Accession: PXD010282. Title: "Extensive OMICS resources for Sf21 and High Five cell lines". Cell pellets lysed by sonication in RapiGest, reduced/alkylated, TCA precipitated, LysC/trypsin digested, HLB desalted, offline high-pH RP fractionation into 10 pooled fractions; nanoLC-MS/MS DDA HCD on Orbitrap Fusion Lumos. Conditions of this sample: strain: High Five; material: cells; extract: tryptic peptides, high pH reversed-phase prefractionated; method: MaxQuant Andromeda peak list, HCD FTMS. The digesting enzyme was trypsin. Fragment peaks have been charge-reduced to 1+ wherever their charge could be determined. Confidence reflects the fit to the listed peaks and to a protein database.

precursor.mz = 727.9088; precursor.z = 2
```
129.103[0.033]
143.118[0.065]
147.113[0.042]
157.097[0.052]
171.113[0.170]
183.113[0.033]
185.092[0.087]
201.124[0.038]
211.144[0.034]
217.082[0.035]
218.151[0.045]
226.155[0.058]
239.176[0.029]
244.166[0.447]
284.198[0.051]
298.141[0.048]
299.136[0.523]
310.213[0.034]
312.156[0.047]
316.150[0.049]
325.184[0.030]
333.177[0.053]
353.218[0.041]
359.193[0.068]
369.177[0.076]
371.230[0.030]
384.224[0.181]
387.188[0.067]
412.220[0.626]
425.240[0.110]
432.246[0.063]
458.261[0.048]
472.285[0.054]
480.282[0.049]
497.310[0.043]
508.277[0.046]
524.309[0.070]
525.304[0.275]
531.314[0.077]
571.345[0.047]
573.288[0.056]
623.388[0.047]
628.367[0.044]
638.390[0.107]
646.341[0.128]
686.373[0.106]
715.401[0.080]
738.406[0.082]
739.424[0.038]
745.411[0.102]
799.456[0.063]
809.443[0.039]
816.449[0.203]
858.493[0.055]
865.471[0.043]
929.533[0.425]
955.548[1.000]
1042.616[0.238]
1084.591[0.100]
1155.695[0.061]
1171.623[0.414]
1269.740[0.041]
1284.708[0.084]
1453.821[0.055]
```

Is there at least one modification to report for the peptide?
No, nothing to report.

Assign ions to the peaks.
y1 +K (147.113); y2 +A (218.151); y3 +D (333.177); y4 +V (432.246); y5 +V (531.314); y6 +D (646.341); y7 +V (745.411); y8 +L (858.493); y9 +P (955.548); y10 +E (1084.591); y11 +S (1171.623); y12 +I (1284.708); b2 +VA (171.113); b3 +I (284.198); b4 +S (371.230); y1-H2O (129.103); y2-NH3 (201.124); y3-NH3 (316.150); b4-H2O (353.218); a2 (143.118); int PLV (310.213); int PLVD (425.240); int PLVDV (524.309)

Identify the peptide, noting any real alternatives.
VAISEPLVDVVDAK [firm, 99%]

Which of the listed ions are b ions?
b2, b3 and b4.

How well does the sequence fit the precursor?
The calculated m/z is 727.9087, so the error is +0.2 ppm.